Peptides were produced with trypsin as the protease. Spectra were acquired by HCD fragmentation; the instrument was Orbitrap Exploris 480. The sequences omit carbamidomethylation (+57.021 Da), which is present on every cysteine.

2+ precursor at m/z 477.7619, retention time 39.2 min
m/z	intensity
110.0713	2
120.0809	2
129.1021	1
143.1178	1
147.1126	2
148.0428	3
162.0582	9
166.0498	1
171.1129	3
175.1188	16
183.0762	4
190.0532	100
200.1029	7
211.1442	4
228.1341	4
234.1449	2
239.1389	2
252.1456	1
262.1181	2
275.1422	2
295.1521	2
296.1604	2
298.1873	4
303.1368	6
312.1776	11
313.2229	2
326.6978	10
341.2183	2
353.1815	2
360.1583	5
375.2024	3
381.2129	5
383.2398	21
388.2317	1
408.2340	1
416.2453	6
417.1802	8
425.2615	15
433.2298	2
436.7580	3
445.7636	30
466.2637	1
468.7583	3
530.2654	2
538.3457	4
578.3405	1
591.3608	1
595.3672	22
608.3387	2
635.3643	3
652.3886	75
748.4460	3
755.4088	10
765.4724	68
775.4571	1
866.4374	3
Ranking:
#1 (+42.01)-M(+15.99)INIHLR (confidence 65%)
#2 (+42.01)-M(+15.99)INHILR (confidence 10%)
#3 none of these (confidence 25%)
Two adjacent residues could be the other way round.
Peak identities, taking the likeliest candidate: 175.1188 is y1, 425.2615 is y3, 538.3457 is y4, 652.3886 is y5, 326.6978 is y5^2, 765.4724 is y6, 383.2398 is y6^2, 190.0532 is b1, 303.1368 is b2, 417.1802 is b3, 530.2654 is b4, 408.2340 is y3-17, 635.3643 is y5-17, 748.4460 is y6-17, 239.1389 is b2-64, 353.1815 is b3-64, 466.2637 is b4-64, 162.0582 is a1, 275.1422 is a2, 445.7636 is precursor-64^2, 468.7583 is precursor-18^2, 228.1341 is int(IN), 341.2183 is int(INI), 110.0713 is immonium H